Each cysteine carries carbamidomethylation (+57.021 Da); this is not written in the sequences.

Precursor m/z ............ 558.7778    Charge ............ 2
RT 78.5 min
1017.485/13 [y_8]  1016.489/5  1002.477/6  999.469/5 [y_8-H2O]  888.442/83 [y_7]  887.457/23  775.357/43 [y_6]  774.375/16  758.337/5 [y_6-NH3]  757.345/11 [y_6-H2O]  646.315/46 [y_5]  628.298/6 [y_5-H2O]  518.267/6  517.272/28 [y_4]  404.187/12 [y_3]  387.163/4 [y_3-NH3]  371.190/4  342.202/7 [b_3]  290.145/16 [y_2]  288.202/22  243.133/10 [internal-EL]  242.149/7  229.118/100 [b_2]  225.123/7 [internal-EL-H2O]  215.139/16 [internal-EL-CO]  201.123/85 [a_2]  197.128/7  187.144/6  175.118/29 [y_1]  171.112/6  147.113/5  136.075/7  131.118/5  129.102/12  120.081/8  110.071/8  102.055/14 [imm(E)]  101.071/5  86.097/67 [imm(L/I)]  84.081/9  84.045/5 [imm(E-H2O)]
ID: VELQ[+0.9840]ELNDR - 99%
Chemical formula: C46H77N13O19
Error: -4.3 ppm
Share of listed intensity explained: 79%
Bond coverage: 8 of 8

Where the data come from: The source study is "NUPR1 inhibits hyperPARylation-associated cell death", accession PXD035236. The sample material stems from Homo sapiens. Experimental condition: strain: MiaPaCa-2; material: cell lysate immunoprecipitate; genotype: Flag-NUPR1 overexpression; treatment: glucose starvation; time: 24 h; extract: anti-Flag immunoprecipitation. The digest was prepared with trypsin. The spectra come from Q Exactive Plus, and fragmentation was by HCD.